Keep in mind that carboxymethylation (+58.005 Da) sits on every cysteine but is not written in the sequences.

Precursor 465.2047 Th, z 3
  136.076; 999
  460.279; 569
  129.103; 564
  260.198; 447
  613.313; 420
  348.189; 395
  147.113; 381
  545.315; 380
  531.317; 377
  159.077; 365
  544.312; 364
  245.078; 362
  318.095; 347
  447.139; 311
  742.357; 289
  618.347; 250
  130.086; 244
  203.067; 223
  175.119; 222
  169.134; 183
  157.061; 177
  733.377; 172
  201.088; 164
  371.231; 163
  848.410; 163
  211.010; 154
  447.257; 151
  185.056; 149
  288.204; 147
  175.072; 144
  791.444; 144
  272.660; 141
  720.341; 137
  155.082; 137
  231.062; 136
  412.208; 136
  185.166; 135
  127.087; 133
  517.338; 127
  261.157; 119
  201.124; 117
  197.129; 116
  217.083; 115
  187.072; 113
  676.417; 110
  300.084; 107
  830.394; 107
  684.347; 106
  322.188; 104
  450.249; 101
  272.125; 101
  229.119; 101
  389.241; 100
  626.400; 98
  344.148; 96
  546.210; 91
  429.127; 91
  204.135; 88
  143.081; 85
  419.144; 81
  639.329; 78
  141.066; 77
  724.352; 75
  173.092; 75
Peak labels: y_1-H2O at 129.103 | y_1-NH3 at 130.086 | y_1 at 147.113 | a_2 at 175.072 | b_2-H2O at 185.056 | b_2 at 203.067 | y_2 at 260.198 | int AAE at 272.125 | b_3-H2O at 300.084 | b_3 at 318.095 | int DEV at 344.148 | y_3-H2O at 371.231 | y_3 at 389.241 | a_4 at 419.144 | b_4-H2O at 429.127 | b_4 at 447.139 | y_4 at 460.279 | y_5 at 531.317 | b_5 at 546.210 | y_6 at 618.347 | y_7 at 733.377 | y_8-H2O at 830.394 | y_8 at 848.410
Possible identities: {"SDDEVDDSAAELK": "99%"}
Mods: none | Explained intensity: 41% | Precursor neutral mass: 1392.592 Da
Likely interfering peptide: YKVEYYPVSGGK (3+, m/z 463.91): y_2 at 204.135 | y_3 at 261.157 | y_4 at 348.189 | y_5 at 447.257 | y_6 at 544.312

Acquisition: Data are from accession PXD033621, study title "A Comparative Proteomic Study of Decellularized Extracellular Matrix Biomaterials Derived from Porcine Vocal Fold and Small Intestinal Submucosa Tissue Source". The sample under study is from Sus scrofa. Experimental condition: material: vocal fold; treatment: decellularized. Digestion of the proteins employed trypsin. Note that the instrument was Orbitrap Fusion.